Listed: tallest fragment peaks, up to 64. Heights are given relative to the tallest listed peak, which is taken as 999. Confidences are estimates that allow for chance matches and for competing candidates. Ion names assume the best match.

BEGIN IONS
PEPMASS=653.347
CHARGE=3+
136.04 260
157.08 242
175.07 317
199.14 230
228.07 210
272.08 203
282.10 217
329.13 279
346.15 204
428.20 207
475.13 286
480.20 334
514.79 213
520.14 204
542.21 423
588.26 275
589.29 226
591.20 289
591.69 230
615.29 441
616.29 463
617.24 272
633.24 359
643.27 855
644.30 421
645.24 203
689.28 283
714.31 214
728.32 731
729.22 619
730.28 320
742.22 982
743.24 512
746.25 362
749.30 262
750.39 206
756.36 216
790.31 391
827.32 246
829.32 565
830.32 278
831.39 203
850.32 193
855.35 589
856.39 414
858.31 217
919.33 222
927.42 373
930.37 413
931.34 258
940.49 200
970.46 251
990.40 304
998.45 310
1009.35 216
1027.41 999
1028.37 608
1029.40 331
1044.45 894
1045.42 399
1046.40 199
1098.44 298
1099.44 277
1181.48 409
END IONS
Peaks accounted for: y1 +R at 175.07, y3 +GN at 346.15, y4 +E at 475.13, y5 +L at 588.26, y6 +T at 689.28, y7 +T at 790.31, y8 +E at 919.33, y9 +A at 990.40, b8 at 855.35, b8++ at 428.20, b10++ +IA at 520.14, y1-H2O at 157.08, y2-NH3 at 272.08, y3-NH3 at 329.13, y14-H2O++ at 749.30, a7 at 714.31, b7 or b14++ at 742.22, b8 isotope at 856.39
Possible identities:
1) RQTGLGEIIAETTLEGNR: firm, 99%
Modifications: none | Bond coverage: 9 of 17 | Species: Trichodesmium erythraeum

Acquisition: Organism(s): Trichodesmium erythraeum IMS101. Proteolysis: trypsin. Which instrument? Orbitrap Fusion. Expect fragment mass errors of up to 0.5 m/z.